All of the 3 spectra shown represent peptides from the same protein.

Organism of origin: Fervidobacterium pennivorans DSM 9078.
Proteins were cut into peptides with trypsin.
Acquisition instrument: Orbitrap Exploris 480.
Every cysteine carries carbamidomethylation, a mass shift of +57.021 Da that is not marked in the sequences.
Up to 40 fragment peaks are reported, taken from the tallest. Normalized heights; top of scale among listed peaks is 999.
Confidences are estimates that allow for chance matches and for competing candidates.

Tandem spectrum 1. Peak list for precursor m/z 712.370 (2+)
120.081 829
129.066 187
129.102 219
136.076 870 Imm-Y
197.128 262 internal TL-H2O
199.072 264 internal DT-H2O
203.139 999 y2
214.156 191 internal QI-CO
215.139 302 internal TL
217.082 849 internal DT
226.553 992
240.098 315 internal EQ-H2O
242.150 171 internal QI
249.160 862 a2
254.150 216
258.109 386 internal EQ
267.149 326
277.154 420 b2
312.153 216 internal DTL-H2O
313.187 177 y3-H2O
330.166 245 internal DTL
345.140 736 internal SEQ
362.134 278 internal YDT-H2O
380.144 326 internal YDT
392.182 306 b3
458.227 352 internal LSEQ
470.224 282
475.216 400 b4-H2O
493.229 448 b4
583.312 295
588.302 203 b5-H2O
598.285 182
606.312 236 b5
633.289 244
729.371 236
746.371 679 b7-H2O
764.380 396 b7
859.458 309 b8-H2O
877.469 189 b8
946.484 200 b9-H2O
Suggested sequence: IYDTLGTLSEQIA
Confidence: 99%
Not ruled out: nothing close

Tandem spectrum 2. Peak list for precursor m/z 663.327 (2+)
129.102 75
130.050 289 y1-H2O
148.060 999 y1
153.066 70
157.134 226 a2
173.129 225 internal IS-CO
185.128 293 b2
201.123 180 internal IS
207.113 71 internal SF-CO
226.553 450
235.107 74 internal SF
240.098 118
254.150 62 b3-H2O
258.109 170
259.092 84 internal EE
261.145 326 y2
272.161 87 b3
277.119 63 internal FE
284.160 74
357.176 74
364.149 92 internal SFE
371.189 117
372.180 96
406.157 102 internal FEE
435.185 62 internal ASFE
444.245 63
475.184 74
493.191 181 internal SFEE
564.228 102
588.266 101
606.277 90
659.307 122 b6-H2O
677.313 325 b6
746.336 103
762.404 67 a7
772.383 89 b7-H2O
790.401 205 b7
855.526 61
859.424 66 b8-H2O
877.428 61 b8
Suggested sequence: LASFEEISTSIE
Confidence: 99%
Not ruled out: nothing close

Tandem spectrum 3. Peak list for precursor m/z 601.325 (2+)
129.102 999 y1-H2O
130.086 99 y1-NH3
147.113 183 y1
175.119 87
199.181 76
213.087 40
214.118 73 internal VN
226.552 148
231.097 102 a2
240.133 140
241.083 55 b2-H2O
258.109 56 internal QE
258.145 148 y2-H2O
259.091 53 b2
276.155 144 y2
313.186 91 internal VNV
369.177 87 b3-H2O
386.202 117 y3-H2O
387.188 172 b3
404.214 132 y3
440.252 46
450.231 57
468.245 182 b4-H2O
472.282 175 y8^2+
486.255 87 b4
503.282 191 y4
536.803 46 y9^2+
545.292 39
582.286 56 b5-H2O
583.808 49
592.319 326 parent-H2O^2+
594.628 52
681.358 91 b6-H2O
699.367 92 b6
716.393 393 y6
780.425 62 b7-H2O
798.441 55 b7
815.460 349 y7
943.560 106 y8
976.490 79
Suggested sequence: EEKVNVVQEK
Confidence: 99%
Not ruled out: nothing close

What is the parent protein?
Uncharacterized protein (Ferpe_1916, H9UEM2).

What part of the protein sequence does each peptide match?
IYDTLGTLSEQIA (148-160), LASFEEISTSIE (166-177), EEKVNVVQEK (266-275).

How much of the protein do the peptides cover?
Together they cover 35 out of 302 residues (12%).